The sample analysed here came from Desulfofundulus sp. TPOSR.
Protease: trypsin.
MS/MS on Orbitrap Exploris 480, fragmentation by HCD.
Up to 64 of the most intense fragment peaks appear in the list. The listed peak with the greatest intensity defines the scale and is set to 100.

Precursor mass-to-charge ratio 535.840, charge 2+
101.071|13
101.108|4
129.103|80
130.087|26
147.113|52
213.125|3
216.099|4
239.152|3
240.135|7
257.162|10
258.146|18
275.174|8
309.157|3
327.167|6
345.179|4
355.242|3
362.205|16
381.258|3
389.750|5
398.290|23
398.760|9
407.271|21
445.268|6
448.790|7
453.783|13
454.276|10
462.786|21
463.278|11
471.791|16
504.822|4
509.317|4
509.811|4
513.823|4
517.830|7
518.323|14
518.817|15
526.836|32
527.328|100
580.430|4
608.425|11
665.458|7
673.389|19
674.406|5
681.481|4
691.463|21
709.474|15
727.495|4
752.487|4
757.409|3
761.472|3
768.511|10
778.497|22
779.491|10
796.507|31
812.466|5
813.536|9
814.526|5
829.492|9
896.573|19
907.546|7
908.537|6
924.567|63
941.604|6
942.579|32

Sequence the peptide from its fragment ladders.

Charge 2+ and m/z 535.840 put the neutral mass of the precursor at 1069.665 Da.

y ions, from the C-terminus, starting at water plus a proton (19.018):
y1 147.113: +128.095 = K
y2 275.174: +128.061 = Q
y3 362.205: +87.031 = S
y? 673.389: +311.184 = a gap, left open
y? 829.492: +156.103 = R
y? 942.579: +113.087 = L/I
From the end of the y ladder to the whole peptide (MH+): 128.09 = K

The b series goes from the N-terminus, and its starting value is a proton (1.007):
b? 398.290: +397.283 = a gap, left open
b? 608.425: +210.135 = possibly L/I + P (order not shown)
b? 709.474: +101.049 = T
b? 796.507: +87.033 = S
b? 924.567: +128.060 = Q
Step from the last b ion to MH+ less water: 128.10 = K

What the steps support is KLR[210.135 Da]TSQK; they leave the rest open. Any L could be I.

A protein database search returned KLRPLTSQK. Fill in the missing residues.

210.135: PL, 210.137 by calculation
Whole peptide: calculated 1069.661 Da, measured 1069.665.

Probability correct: 99%
Ions assigned: immonium Q = 101.07; a1 = 101.11; y1-18 = 129.10; y1-17 = 130.09; y1 = 147.11; internal SQ = 216.10; y2-18 = 257.16; y2-17 = 258.15; y2 = 275.17; y3-17 = 345.18; b6^2 = 355.24; y3 = 362.21; b3-17 = 381.26; b7-18^2 = 389.75; b3 = 398.29; b7^2 = 398.76; b8-18^2 = 453.78; b8-17^2 = 454.28; b8^2 = 462.79; y8-17^2 = 463.28; y8^2 = 471.79; precursor-18^2 = 526.84; precursor-17^2 = 527.33; a5 = 580.43; b5 = 608.43; y6 = 673.39; a6 = 681.48; b6-18 = 691.46; b6 = 709.47; a7 = 768.51; b7-18 = 778.50; b7 = 796.51; y7-17 = 812.47; y7 = 829.49; a8 = 896.57; b8-17 = 907.55; b8 = 924.57; y8 = 942.58